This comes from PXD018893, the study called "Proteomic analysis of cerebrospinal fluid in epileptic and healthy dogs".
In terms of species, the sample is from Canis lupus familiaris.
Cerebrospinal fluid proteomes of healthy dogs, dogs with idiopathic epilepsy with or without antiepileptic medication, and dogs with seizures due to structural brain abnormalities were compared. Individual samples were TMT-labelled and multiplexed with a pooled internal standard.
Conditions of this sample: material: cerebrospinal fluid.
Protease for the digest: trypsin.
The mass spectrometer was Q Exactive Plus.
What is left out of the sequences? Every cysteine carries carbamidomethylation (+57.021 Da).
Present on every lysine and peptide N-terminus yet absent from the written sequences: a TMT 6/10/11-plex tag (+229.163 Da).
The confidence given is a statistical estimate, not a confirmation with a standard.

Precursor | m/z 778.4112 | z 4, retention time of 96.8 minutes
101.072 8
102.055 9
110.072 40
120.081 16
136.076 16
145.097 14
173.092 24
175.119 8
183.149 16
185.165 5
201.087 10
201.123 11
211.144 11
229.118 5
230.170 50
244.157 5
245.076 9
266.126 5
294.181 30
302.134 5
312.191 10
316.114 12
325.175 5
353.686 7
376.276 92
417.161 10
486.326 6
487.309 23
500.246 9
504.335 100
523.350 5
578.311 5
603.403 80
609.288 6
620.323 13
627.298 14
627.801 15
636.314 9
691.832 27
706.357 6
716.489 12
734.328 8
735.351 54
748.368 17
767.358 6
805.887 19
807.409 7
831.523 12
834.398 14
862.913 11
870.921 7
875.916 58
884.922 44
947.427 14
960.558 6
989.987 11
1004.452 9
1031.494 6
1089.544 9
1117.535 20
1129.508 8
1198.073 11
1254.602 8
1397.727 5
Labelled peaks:
101.072 imm(Q)
102.055 imm(E)
110.072 imm(H)
120.081 imm(F)
145.097 internal TA-CO
173.092 internal TA
183.149 internal PL-CO
201.087 internal AE
201.123 internal LD-CO
211.144 internal PL
229.118 internal LD
230.170 cleaved tag
244.157 y2-NH3++
245.076 internal ED
266.126 internal HQ
294.181 internal TPL-H2O
302.134 internal TAE
312.191 internal TPL
316.114 internal AED
376.276 y1+
417.161 internal TAED
486.326 y2-H2O+
487.309 y2-NH3+
504.335 y2+
603.403 y3+
620.323 b3+
627.298 internal PLTAED
627.801 b9++
691.832 b10++
716.489 y4+
735.351 b4+
748.368 b11++
805.887 b12++
831.523 y5+
834.398 b13++
875.916 b14-H2O++
884.922 b14++
947.427 b6+
960.558 y6+
989.987 b16++
1004.452 b7+
1089.544 a8+
1117.535 b8+
1198.073 b20++
1254.602 b9+
Sequences that fit:
1) FQDDPDGLHQLDGTPLTAEDIVQK 90%
Chemical formula: C131[13C]8H218N32[15N]2O46 | Intensity explained: 88% | Backbone bonds with an ion: 18 of 23 | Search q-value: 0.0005 | Order taken from the database: F1-D3, P5-D6, P15-L16, T17-A18